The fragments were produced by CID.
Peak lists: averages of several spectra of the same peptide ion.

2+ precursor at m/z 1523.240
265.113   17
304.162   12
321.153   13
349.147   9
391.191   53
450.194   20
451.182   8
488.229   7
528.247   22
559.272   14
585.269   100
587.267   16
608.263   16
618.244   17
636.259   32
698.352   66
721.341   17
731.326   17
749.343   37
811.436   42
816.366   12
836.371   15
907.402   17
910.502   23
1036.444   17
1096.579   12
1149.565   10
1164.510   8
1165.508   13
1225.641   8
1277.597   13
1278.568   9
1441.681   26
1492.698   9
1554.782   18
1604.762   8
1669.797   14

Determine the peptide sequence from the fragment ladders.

The precursor ion (m/z 1523.240, charge 2+) has a neutral mass of 3044.465 Da.

The y series goes from the C-terminus, and its starting value is water plus a proton (19.018):
y2 304.162: +285.144 = a gap that may be E + R, or V + W (this step gives no order)
y3 391.191: +87.029 = S
y4 528.247: +137.056 = H
y5 585.269: +57.022 = G
y6 698.352: +113.083 = L/I
y7 811.436: +113.084 = L/I
y8 910.502: +99.066 = V
y9 1096.579: +186.077 = W
y 1441.681: +345.102 = unidentified residues
y 1554.782: +113.101 = L/I
y 1669.797: +115.015 = D
Gap from the last y ion to MH+: 1375.68 = unidentified residues

b series, reading in from the N-terminus, initial value a proton (1.007):
b 349.147: +348.140 = unidentified residues
b 450.194: +101.047 = T
b 636.259: +186.065 = a gap that may be W, or A + D, or E + G (this step gives no order)
b 749.343: +113.084 = L/I
b 836.371: +87.028 = S
b 907.402: +71.031 = A
b 1036.444: +129.042 = E
b 1164.510: +128.066 = Q
b 1277.597: +113.087 = L/I
b 1604.762: +327.165 = unidentified residues

From b 1277.597, y 1669.797 and the neutral mass: 99.09 = V

The steps fix <gap 348.140>T<gap 186.065>LSAEQLVDL<gap 345.102>WVLLGHS<gap 285.144>, where a mass stands for residues that they leave open. L stands for leucine or isoleucine, which have the same mass.

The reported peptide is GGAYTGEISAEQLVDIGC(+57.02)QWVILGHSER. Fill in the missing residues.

Gap 348.140 -> GGAY (348.143)
Gap 186.065 -> GE (186.064)
Gap 345.102 -> GC(+57.02)Q (345.111)
Gap 285.144 -> ER (285.144)
Whole peptide: calculated 3044.466 Da, measured 3044.465.

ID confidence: 99%
Matched peaks:
* 304.162 = y2 +ER
* 391.191 = y3 +S
* 528.247 = y4 +H
* 585.269 = y5 +G
* 698.352 = y6 +L
* 811.436 = y7 +I
* 910.502 = y8 +V
* 1096.579 = y9 +W
* 1441.681 = y12 +GC(+57.02)Q
* 1554.782 = y13 +I
* 1669.797 = y14 +D
* 349.147 = b4
* 450.194 = b5 +T
* 636.259 = b7 +GE
* 749.343 = b8 +I
* 836.371 = b9 +S
* 907.402 = b10 +A
* 1036.444 = b11 +E
* 1164.510 = b12 +Q
* 1277.597 = b13 +L
* 1604.762 = b16 +VDI
* 618.244 = b7-18
* 731.326 = b8-18
* 321.153 = a4
* 608.263 = a7
* 721.341 = a8
* 265.113 = int. YT
* 451.182 = int. YTGE